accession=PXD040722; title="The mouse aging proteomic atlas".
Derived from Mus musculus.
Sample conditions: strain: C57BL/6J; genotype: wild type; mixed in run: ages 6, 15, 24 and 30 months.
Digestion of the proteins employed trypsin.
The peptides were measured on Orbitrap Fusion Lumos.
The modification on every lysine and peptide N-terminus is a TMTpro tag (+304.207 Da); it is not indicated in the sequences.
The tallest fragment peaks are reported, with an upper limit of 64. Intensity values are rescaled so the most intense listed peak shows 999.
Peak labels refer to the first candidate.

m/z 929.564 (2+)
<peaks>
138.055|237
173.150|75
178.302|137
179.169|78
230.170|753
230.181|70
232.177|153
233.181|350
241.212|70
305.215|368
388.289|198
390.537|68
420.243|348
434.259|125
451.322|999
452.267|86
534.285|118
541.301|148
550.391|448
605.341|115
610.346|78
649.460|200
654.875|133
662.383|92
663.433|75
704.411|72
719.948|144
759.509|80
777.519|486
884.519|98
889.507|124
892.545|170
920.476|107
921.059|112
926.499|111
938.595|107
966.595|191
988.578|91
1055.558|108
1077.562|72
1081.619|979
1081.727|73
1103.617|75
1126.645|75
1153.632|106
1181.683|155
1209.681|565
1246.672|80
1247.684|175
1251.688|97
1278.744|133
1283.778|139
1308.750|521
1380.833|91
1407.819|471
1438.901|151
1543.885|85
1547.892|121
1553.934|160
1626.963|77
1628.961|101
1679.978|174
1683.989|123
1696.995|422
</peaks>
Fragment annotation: y1 +K = 451.32 | y2 +V = 550.39 | y3 +V = 649.46 | y4 +Q = 777.52 | y5 +D = 892.55 | y7 +NK = 1438.90 | y7++ = 719.95 | b1 +D = 420.24 | b2 +N = 534.29 | b3 +K = 966.60 | b4 +D = 1081.62 | b5 +Q = 1209.68 | b5++ = 605.34 | b6 +V = 1308.75 | b6++ = 654.88 | b7 +V = 1407.82 | b7++ = 704.41 | y4-H2O = 759.51 | a3 = 938.60 | a5 = 1181.68 | p-NH3++ = 921.06 | int. NKD = 662.38 | tag ion = 305.22
Likeliest peptide: DNKDQVVK, 99%
Modifications: only the fixed ones; Formula: C63[13C]21H143N15[15N]6O24; Share of listed intensity explained: 55%; Taxon: Mus musculus; Observed mass: 1857.113 Da; Order taken from the database: none